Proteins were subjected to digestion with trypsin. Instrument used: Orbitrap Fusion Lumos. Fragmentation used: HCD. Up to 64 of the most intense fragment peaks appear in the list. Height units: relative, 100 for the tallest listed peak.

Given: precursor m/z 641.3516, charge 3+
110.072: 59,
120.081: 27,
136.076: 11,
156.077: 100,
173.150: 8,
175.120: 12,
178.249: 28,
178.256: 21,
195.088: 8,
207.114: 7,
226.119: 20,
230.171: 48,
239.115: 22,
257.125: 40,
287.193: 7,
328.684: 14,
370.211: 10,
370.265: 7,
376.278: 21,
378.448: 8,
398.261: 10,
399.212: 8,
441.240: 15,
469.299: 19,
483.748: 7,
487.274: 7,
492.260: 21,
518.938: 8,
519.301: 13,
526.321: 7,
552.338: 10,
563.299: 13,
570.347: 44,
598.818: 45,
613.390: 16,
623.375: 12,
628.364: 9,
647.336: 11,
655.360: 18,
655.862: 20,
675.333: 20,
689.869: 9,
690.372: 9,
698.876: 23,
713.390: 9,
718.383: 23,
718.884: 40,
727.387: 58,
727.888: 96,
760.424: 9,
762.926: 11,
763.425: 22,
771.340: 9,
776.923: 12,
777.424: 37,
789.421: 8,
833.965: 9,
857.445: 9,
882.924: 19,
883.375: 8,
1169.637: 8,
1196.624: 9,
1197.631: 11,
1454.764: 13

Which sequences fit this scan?
1) [TMT6plex]-QERPQDAAAISGVLTH, 0.99

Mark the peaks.
110.072 [immonium H], 156.077 [y1], 226.119 [internal-PQ], 230.171 [intact tag], 239.115 [y2-H2O], 257.125 [y2], 370.211 [y3], 483.748 [b6-NH3^2], 487.274 [b2], 492.260 [b6^2], 563.299 [b8^2], 598.818 [b9^2], 655.360 [b10^2], 655.862 [b10^2+i], 689.869 [b11-H2O^2], 690.372 [b11-H2O^2+i], 698.876 [b11^2], 718.383 [y14^2], 727.387 [b12^2], 727.888 [b12^2+i], 776.923 [b13^2], 1196.624 [b9], 1197.631 [b9+i]